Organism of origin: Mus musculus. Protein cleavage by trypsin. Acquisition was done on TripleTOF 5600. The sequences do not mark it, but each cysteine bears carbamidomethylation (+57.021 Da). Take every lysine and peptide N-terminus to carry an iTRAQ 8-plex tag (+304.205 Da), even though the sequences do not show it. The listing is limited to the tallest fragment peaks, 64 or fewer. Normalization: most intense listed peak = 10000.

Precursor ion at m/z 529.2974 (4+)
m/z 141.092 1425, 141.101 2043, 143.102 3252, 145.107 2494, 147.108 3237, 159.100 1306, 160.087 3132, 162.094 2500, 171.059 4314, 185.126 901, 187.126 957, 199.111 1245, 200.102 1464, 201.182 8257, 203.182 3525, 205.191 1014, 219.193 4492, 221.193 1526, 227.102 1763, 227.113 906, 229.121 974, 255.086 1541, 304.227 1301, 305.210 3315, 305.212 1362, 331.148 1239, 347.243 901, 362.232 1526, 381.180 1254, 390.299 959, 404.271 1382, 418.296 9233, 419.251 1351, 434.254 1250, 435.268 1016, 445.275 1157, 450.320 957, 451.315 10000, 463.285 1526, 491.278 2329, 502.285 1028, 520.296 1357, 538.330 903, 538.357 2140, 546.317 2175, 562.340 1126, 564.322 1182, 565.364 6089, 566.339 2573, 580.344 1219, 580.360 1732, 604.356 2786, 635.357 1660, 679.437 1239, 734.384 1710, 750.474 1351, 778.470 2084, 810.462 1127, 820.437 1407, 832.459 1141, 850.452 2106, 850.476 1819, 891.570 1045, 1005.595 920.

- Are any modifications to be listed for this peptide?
  Nope.

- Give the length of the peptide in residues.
  15 residues long.

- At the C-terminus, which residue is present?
  K (lysine).

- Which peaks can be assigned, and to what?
  451.32 = y1, 566.34 = y2, 679.44 = y3, 750.47 = y4, 362.23 = b1, 463.29 = b2, 564.32 = b3, 635.36 = b4, 850.45 = b6, 445.28 = b2-H2O, 546.32 = b3-H2O, 832.46 = b6-H2O, 305.21 = whole tag

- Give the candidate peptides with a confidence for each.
  GTTASQMAQALALDK (confidence 0.99)

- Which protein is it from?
  Serpin B6 (Serpinb6, Q60854), residues 47 to 61; the same sequence is also encoded elsewhere (other genes: 1).

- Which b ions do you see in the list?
  b1, b2, b3, b4 and b6.

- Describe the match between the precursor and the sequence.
  We calculate m/z 529.2988, so the error is -2.7 ppm.

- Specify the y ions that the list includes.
  y1, y2, y3 and y4.